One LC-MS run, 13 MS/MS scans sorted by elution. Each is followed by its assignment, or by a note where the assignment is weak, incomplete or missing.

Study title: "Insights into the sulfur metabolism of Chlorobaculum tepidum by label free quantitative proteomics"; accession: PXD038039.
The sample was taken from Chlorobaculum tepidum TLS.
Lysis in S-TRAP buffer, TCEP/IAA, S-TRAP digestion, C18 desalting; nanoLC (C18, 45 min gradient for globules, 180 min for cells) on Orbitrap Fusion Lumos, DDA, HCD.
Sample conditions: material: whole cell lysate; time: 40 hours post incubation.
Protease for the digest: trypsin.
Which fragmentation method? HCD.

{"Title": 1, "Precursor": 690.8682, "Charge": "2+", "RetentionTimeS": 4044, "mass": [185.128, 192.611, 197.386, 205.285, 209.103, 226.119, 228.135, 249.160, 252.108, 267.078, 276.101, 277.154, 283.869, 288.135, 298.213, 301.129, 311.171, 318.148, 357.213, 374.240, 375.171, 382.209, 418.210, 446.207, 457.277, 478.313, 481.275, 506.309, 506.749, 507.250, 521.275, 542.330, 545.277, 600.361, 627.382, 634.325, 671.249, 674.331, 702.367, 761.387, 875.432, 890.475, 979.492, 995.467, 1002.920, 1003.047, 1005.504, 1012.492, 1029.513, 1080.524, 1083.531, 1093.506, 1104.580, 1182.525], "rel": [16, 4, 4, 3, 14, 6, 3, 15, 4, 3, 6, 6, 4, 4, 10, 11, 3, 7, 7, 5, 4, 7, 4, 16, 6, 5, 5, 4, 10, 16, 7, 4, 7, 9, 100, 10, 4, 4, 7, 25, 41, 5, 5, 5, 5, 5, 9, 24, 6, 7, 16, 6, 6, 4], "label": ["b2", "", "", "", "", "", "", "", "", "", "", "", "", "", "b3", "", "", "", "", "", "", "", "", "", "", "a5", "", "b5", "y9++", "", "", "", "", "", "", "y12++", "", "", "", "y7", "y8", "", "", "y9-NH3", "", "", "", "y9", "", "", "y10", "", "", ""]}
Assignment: LAIAHNGNLTNSR
Confidence: firm, 99%
Mods: none
Calculated mass: 1379.7270 Da
Error: -3.7 ppm
Protein: Amidophosphoribosyltransferase (purF, Q8KFL3)
Neutral mass: 1379.722 Da

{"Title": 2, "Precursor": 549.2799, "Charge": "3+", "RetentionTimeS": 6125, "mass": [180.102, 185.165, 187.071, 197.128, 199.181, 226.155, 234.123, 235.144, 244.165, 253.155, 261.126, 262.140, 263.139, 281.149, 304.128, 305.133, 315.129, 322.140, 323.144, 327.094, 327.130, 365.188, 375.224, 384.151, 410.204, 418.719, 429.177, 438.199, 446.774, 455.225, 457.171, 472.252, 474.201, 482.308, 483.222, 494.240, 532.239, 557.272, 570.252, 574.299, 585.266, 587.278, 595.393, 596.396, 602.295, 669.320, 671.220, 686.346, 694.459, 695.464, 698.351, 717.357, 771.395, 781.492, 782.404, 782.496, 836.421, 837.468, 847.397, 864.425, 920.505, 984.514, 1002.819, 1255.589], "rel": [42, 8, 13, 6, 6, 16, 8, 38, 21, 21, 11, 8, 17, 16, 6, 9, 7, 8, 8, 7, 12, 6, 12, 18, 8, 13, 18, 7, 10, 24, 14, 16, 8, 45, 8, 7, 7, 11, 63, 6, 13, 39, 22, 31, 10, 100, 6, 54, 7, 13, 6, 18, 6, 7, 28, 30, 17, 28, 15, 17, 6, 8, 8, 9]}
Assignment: no reliable match
Neutral mass: 1644.818 Da

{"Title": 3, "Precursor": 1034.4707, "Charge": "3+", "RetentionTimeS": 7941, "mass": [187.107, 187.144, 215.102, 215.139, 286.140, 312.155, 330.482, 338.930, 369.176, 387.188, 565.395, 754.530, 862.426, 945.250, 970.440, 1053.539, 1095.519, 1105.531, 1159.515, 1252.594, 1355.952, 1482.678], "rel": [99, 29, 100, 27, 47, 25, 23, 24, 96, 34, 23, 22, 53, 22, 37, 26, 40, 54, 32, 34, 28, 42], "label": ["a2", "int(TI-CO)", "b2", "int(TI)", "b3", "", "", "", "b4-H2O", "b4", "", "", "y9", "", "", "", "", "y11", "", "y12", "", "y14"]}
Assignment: DVATITDGPEEVNNYTEFGWGAASGEKDK with an M+1 precursor
Confidence: fair, 75%
Competing matches: DVATITDGPEEVN[+0.9840]NYTEFGWGAASGEKDK [speculative, 10%]; DVATITDGPEEVNN[+0.9840]YTEFGWGAASGEKDK [speculative, 5%]
Protein: AcrB/AcrD/AcrF family protein (CT2047, Q8KAV4)
Neutral mass: 3100.390 Da (M+1 peak)

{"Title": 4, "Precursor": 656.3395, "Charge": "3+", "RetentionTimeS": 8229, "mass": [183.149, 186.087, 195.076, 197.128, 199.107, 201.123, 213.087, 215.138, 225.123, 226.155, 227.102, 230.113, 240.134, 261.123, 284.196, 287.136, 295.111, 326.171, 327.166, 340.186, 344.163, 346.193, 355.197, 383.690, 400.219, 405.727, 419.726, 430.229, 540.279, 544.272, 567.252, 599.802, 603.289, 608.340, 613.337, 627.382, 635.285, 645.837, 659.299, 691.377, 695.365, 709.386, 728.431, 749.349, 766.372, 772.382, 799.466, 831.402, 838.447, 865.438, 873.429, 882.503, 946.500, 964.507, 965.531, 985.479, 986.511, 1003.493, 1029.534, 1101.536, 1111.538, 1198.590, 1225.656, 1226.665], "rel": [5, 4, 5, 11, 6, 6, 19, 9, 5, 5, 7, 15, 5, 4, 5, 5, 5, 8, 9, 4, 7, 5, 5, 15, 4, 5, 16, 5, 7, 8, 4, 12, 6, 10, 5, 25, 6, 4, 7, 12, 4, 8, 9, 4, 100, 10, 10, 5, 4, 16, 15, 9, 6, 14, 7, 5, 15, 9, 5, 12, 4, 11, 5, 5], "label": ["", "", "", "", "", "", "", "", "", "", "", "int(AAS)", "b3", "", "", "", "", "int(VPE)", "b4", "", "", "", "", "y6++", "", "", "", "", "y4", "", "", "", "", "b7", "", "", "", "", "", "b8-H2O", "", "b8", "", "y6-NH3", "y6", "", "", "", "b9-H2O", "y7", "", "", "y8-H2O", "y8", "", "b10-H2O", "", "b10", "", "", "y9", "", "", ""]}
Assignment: PAASPALTFM[+15.9949]VVPEYTTR
Confidence: good, 90%
Mods: oxidation on M10
Calculated mass: 1965.9870 Da
Error: +4.9 ppm
Protein: Peptide ABC transporter, periplasmic peptide-binding protein, putative (CT1420, Q8KCJ8)
Neutral mass: 1965.997 Da

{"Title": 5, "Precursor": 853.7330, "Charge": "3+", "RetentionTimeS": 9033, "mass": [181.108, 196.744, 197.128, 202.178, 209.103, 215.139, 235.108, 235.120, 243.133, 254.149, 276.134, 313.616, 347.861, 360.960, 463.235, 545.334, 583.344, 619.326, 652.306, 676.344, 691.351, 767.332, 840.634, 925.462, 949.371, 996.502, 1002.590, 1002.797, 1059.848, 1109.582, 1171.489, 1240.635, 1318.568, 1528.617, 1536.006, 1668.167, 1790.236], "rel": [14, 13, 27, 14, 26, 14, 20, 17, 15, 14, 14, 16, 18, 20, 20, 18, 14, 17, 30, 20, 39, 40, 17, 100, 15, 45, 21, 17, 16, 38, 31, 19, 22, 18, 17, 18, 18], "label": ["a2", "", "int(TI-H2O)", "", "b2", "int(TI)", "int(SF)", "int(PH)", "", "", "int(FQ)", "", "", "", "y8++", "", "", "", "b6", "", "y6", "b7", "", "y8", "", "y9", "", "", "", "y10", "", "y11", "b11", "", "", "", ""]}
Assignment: HADNTIDFQEFMIAPHNAPSFR with an M+1 precursor
Confidence: good, 90%
Mods: none
Calculated mass: 2557.1808 Da
Protein: Enolase 1 (eno1, Q8KB35)
Neutral mass: 2558.177 Da (M+1 peak)

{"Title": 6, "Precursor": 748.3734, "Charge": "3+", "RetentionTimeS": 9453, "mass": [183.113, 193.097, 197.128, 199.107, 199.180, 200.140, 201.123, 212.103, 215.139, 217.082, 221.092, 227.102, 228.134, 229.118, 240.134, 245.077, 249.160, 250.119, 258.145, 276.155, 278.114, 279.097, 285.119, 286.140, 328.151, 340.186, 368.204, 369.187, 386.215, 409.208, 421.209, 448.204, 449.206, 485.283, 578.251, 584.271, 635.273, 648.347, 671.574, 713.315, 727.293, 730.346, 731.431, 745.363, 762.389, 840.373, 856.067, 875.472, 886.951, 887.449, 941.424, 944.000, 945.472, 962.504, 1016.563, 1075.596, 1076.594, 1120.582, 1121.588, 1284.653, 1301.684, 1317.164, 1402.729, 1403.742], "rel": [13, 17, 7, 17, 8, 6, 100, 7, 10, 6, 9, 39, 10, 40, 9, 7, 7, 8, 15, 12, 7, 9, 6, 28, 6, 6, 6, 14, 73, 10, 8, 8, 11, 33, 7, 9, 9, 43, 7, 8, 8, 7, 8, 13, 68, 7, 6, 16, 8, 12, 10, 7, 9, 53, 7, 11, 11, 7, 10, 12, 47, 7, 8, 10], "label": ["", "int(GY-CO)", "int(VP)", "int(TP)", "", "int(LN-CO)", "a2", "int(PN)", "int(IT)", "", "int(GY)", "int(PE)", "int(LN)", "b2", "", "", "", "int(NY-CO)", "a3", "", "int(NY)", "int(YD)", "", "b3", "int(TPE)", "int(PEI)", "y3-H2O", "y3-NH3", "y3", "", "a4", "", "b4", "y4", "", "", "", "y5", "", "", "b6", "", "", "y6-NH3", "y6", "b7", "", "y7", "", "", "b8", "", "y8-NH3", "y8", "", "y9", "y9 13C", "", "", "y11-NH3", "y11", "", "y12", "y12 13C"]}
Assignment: DIGYYDITPEISLNYVPNR with an M+1 precursor
Confidence: firm, 99%
Mods: none
Calculated mass: 2241.0954 Da
Protein: Peptidase, M16 family (CT1548, Q8KC77)
Neutral mass: 2242.098 Da (M+1 peak)

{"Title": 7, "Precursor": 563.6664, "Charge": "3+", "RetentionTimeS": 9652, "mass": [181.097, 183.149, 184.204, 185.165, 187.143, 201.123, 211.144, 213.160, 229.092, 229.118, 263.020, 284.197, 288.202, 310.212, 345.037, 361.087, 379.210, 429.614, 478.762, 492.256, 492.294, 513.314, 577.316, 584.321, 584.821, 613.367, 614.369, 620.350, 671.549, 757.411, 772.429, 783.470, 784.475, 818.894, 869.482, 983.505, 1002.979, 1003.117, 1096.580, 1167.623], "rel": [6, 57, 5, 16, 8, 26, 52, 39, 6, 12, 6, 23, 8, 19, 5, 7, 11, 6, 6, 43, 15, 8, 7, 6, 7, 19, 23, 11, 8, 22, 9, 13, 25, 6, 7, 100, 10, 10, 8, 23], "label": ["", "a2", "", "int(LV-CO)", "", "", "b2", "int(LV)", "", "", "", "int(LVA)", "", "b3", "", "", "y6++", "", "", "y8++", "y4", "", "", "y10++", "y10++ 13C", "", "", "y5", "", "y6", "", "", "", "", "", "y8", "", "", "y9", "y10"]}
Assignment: PLVLVALPEHQGLFR
Confidence: firm, 99%
Mods: none
Calculated mass: 1687.9774 Da
Error: +0.0 ppm
Protein: Uncharacterized protein (CT2147, Q8KAK9)
Neutral mass: 1687.977 Da

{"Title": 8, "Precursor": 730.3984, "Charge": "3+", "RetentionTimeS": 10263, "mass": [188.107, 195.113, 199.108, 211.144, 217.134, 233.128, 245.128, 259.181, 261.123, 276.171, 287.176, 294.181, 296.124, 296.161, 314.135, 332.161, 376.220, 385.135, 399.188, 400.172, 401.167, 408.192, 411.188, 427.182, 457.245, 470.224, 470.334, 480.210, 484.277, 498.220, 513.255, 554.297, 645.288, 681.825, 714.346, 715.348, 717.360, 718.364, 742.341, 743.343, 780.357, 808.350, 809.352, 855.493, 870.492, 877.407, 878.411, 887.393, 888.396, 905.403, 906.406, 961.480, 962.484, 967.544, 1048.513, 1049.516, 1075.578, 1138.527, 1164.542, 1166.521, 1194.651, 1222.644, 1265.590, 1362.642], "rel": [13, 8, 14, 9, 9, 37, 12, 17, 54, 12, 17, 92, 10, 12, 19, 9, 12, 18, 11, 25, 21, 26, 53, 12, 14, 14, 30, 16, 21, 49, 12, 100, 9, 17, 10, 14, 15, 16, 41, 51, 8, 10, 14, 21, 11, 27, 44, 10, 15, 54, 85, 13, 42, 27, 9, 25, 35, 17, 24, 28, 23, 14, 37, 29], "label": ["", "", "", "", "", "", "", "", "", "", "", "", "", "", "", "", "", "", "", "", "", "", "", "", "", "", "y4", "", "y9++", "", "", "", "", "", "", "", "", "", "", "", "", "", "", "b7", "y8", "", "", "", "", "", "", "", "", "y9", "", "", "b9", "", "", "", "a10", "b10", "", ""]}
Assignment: LRELLTEYGFPGDDIPIIK
Confidence: fair, 80%
Neutral mass: 2188.173 Da

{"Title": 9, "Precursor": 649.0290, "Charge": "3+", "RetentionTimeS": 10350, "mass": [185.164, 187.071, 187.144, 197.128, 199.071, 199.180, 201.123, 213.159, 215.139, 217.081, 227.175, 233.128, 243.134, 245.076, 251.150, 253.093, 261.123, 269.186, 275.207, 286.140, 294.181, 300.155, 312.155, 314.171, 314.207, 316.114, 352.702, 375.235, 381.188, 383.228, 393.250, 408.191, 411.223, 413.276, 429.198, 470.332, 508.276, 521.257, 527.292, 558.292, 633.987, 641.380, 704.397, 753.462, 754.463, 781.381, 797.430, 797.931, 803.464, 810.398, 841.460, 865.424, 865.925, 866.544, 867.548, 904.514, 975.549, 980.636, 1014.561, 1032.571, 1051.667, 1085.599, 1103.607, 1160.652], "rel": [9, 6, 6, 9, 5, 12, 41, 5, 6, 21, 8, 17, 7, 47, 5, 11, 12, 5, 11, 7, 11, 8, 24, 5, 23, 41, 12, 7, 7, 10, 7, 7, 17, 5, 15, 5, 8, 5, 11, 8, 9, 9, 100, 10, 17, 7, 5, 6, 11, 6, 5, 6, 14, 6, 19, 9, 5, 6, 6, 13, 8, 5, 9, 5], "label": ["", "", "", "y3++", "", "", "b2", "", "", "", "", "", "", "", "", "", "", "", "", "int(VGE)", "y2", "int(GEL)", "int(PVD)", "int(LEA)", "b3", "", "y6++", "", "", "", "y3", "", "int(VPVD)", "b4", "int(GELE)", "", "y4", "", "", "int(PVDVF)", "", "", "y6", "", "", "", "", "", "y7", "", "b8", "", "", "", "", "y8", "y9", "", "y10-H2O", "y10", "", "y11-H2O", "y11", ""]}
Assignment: SLIVGELEAGATVPVDVFK with an M+1 precursor
Confidence: firm, 99%
Mods: none
Calculated mass: 1943.0615 Da
Protein: Large ribosomal subunit protein uL3 (rplC, Q8KAH2)
Neutral mass: 1944.065 Da (M+1 peak)

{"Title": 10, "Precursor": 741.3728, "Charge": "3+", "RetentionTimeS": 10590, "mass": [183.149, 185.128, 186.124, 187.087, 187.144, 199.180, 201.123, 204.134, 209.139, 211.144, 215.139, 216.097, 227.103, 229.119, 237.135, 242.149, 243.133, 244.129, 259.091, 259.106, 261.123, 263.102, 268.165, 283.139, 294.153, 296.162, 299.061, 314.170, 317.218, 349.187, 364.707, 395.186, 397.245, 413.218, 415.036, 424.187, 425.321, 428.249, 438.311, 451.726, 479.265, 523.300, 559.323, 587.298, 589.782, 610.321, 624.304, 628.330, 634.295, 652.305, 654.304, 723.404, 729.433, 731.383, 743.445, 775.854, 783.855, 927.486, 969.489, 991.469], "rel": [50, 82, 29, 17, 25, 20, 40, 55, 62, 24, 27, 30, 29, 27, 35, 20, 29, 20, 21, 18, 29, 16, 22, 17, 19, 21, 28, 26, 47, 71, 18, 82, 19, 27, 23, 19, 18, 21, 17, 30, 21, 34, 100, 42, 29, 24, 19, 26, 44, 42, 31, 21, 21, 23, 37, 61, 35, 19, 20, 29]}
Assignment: no reliable match
Neutral mass: 2221.097 Da

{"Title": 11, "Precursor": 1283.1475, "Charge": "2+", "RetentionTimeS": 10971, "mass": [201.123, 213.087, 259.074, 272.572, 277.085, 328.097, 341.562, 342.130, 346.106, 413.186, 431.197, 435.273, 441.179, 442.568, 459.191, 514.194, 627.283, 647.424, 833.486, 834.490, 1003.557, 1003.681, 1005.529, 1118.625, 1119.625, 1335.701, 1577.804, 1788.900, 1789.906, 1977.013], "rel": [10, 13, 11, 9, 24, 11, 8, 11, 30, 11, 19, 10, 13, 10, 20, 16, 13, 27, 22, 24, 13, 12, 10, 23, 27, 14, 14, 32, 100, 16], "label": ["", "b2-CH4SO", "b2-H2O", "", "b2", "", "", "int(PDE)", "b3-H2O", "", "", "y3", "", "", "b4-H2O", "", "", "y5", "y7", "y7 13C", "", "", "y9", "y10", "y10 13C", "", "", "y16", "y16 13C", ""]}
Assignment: EM[+15.9949]SLLSVPDEITDLGDADVIFIR with an M+1 precursor
Confidence: good, 90%
Mods: oxidation on M2
Calculated mass: 2563.2727 Da
Protein: Uncharacterized protein (CT0487, Q8KF45)
Neutral mass: 2564.280 Da (M+1 peak)

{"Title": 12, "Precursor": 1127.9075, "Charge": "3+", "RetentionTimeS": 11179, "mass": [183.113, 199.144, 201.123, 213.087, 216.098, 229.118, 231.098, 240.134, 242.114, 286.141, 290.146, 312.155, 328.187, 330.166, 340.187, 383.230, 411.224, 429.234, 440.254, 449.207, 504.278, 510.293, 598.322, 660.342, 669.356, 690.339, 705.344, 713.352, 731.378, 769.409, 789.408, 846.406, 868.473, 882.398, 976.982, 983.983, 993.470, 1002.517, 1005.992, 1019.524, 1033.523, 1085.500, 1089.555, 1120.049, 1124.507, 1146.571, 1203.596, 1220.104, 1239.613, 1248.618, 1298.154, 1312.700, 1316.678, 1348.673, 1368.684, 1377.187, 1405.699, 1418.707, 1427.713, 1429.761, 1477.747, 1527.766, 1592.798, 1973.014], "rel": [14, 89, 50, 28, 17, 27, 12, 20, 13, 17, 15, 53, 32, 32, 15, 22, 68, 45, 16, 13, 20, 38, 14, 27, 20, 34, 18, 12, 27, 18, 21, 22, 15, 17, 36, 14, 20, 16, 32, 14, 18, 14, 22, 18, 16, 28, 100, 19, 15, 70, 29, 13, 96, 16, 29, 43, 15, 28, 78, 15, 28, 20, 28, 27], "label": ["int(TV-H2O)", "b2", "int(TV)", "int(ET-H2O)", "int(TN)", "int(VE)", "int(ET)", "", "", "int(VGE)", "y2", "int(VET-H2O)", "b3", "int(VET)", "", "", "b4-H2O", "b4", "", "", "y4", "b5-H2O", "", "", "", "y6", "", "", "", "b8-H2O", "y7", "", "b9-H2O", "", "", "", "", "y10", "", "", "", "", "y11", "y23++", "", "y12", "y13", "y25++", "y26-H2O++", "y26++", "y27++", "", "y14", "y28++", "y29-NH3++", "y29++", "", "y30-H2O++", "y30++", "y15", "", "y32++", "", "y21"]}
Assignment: VVETVTGTVGSLIDASGITNILGGSGGVVGETIDR and a calcium ion in place of two protons (+37.947 Da), position not fixed by the fragments
Confidence: good, 90%
Protein: Chlorosome protein C (csmC, Q46367)
Neutral mass: 3380.701 Da

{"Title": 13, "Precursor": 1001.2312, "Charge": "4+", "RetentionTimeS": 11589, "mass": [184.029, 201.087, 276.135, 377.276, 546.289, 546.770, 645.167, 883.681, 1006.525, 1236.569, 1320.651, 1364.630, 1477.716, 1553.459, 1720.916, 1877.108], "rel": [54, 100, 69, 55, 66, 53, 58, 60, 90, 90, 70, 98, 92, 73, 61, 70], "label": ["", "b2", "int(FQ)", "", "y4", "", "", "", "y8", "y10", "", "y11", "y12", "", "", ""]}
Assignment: EAYFQAVSNSSWAHEGYLVAAEILQDDEFLAELER with an M+1 precursor
Confidence: tentative, 55%
Neutral mass: 4000.896 Da (M+1 peak)